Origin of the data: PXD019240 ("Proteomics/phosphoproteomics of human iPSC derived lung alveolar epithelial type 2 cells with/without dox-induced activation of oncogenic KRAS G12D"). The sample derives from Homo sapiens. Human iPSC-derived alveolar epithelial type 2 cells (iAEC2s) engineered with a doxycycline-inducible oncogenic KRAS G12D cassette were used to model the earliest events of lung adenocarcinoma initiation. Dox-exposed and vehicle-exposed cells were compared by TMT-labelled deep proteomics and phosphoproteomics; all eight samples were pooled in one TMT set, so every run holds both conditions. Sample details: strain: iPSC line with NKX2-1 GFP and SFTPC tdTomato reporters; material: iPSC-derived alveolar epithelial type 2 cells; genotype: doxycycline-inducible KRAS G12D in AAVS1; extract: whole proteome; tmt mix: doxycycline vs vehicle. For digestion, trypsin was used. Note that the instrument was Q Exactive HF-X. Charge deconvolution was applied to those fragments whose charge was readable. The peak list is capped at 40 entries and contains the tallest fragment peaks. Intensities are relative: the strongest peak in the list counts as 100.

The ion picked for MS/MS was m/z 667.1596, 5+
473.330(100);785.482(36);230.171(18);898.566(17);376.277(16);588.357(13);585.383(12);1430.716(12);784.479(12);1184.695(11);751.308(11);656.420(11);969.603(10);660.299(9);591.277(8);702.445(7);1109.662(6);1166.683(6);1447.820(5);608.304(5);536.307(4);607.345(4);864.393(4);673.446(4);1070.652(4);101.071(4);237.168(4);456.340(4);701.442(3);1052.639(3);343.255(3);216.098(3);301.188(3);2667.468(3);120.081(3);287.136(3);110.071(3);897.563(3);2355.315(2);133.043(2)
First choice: (+229.16)-SC(+57.02)NC(+57.02)LLLK(+229.16)VNQIGSVTESLQAC(+57.02)K(+229.16) with a sodium ion in place of a proton (+21.982 Da); the site is not settled (confidence 0.40); else none of these (confidence 0.60)
Matched peaks:
* 376.28 = y1
* 536.31 = y2
* 607.35 = y3
* 1430.72 = y11
* 2355.32 = y17
* 591.28 = b3
* 751.31 = b4
* 864.39 = b5
* 1447.82 = b8
* 101.07 = Q immonium
* 133.04 = C(cam) immonium
* 230.17 = cleaved tag